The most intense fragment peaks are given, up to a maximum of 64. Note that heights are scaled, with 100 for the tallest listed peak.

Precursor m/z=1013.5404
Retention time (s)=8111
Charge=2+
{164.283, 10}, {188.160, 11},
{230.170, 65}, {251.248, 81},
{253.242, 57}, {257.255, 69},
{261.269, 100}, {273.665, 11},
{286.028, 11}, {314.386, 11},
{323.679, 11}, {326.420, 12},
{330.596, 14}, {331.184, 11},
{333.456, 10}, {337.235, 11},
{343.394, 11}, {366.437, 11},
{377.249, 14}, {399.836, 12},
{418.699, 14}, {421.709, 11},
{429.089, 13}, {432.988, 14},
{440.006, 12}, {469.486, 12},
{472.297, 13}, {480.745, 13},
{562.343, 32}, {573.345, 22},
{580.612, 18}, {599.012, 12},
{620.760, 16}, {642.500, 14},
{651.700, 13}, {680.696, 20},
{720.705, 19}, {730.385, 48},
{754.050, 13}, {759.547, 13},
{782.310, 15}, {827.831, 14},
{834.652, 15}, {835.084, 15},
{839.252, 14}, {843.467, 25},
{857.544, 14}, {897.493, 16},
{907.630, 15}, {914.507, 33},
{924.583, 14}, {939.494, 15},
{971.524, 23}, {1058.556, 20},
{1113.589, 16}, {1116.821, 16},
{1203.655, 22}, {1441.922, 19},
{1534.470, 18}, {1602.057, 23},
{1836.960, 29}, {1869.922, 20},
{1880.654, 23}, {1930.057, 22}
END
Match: (+229.16)-IEEELAGSATYAGEK(+229.16)
Confidence in the match: 99%
Modifications: a TMT 6/10/11-plex tag on the N-terminus and a TMT 6/10/11-plex tag on K15
Chemical formula: C83[13C]8H146N18[15N]2O31
Calculated monoisotopic mass: 2025.0672 Da
Error: -0.5 ppm
Share of listed intensity explained: 22%
Bonds covered: 8 of 14
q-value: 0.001
Stretches of unproven order: I1-E2, T10-A12, G13-K15
Fragment ions: 230.170 whole tag, 472.297 b2, 562.343 y3, 573.345 a3, 730.385 b4, 843.467 b5, 897.493 y6, 914.507 b6, 971.524 b7, 1058.556 b8

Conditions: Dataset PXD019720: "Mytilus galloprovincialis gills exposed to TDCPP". Sample: Mytilus galloprovincialis. The sample: run type: fraction series; material: gills; mixed conditions: control, solvent control (acetone) and TDCPP 10 µg/L at 7 and 28 days; extract: high pH reversed-phase peptide fraction; fraction: fraction 2. Proteolysis: trypsin. The mass spectrometer used for acquisition was LTQ Orbitrap Elite.